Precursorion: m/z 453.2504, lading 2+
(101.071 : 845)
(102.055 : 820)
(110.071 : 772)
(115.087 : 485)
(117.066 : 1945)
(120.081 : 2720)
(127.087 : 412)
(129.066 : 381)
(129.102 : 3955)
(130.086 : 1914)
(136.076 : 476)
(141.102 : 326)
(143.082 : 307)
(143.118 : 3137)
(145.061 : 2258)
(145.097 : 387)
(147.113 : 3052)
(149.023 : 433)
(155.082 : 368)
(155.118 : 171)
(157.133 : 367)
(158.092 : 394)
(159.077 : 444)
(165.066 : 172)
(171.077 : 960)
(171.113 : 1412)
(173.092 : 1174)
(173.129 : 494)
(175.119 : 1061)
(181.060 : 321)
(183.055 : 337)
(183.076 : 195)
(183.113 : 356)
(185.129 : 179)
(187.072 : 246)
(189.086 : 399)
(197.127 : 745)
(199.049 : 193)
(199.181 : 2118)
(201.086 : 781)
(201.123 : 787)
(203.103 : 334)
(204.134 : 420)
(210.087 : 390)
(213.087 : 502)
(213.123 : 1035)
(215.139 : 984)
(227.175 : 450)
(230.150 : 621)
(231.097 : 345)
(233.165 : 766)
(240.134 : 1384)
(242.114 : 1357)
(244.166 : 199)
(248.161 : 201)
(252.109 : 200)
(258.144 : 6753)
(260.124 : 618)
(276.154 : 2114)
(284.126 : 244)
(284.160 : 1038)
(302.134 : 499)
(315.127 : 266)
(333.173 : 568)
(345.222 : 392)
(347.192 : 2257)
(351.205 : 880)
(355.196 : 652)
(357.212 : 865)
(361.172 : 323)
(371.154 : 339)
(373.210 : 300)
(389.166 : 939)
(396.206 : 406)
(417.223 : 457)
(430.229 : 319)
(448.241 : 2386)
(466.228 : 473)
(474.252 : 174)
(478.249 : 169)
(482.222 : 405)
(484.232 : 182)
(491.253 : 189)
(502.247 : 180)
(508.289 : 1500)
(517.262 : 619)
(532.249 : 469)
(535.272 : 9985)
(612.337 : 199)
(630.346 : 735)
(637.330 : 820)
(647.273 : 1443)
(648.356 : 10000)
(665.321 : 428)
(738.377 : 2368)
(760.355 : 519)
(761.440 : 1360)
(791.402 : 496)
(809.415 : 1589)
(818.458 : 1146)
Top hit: SGLLSTAEK (firm, 99%)
Calculated monoisotopic mass: 904.4866 Da
Precursor error: -0.3 ppm
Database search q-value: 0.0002
Protein match: Uncharacterized protein (D9Q98_005489, A0A9D4TLX4)
Residues: 82-90
Protein's organism: Chlorella vulgaris
Precursor neutral mass: 904.486 Da
What each peak is: 147.113 = y1; 276.154 = y2; 347.192 = y3; 448.241 = y4; 535.272 = y5; 648.356 = y6; 761.440 = y7; 818.458 = y8; 145.061 = b2; 258.144 = b3; 630.346 = b7; 129.102 = y1-H2O; 130.086 = y1-NH3; 430.229 = y4-H2O; 517.262 = y5-H2O; 240.134 = b3-H2O; 612.337 = b7-H2O; 117.066 = a2; 230.150 = a3; 143.118 = internal GL-CO; 145.097 = internal TA-CO; 155.082 = internal TA-H2O; 171.077 = internal ST-H2O; 171.113 = internal GL; 173.092 = internal TA; 173.129 = internal LS-CO; 183.076 = internal AE-H2O; 183.113 = internal LS-H2O; 189.086 = internal ST; 199.181 = internal LL-CO; 201.086 = internal AE; 201.123 = internal LS; 227.175 = internal LL; 242.114 = internal STA-H2O; 260.124 = internal STA; 284.126 = internal TAE-H2O; 302.134 = internal TAE; 373.210 = internal LSTA; 389.166 = internal STAE; 102.055 = imm(E)

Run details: Source species: Chlorella vulgaris. The sample: material: whole cells; treatment: spark discharge; extract: pellet; time: directly processed. The peptides result from digestion with trypsin. Instrument: Q Exactive (fragmentation by HCD).